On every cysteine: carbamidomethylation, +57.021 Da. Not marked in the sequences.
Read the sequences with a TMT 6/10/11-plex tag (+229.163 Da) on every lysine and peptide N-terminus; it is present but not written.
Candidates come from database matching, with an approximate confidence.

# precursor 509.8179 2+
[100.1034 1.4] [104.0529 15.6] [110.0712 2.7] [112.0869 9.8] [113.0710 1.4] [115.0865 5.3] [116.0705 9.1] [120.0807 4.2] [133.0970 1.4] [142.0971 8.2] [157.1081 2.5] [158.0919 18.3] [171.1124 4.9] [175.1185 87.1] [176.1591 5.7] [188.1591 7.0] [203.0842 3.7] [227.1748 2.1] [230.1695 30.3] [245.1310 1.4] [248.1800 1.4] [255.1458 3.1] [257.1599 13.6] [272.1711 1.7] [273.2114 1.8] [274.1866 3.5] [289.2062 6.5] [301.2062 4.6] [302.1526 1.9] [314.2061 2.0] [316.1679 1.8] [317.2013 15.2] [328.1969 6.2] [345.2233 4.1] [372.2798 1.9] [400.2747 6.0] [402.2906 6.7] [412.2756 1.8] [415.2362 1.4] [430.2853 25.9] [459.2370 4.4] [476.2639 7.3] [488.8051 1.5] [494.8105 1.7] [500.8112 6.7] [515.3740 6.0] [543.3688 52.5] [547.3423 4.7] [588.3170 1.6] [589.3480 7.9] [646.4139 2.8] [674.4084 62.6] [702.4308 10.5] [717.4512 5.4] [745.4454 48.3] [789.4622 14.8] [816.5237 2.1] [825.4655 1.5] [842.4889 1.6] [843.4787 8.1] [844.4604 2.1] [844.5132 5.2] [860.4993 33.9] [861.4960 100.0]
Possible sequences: {"SLIMAVR": "99%"}
Mods: only the fixed ones; Chemical formula: C42[13C]4H84N11[15N]O11S; Monoisotopic mass: 1017.6208 Da; Precursor mass error: +0.5 ppm; Organism: Nematostella vectensis
Ion assignments:
104.0529 → M immonium
112.0869 → R-NH3 immonium
157.1081 → y1-H2O
158.0919 → y1-NH3
171.1124 → internal AV
175.1185 → y1
203.0842 → internal MA
227.1748 → internal LI
230.1695 → whole tag
245.1310 → internal IM
257.1599 → y2-NH3
274.1866 → y2
289.2062 → a1
302.1526 → internal MAV
316.1679 → internal IMA
317.2013 → b1
328.1969 → y3-NH3
345.2233 → y3
402.2906 → a2
412.2756 → b2-H2O
415.2362 → internal IMAV
430.2853 → b2
459.2370 → y4-NH3
476.2639 → y4
500.8112 → p-H2O^2
515.3740 → a3
543.3688 → b3
589.3480 → y5
646.4139 → a4
674.4084 → b4
702.4308 → y6
717.4512 → a5
745.4454 → b5
816.5237 → a6
844.5132 → b6

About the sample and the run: Origin (species): Nematostella vectensis. Sample conditions: material: decellularized mesoglea (extracellular matrix). For digestion, trypsin was used. Acquired on Q Exactive.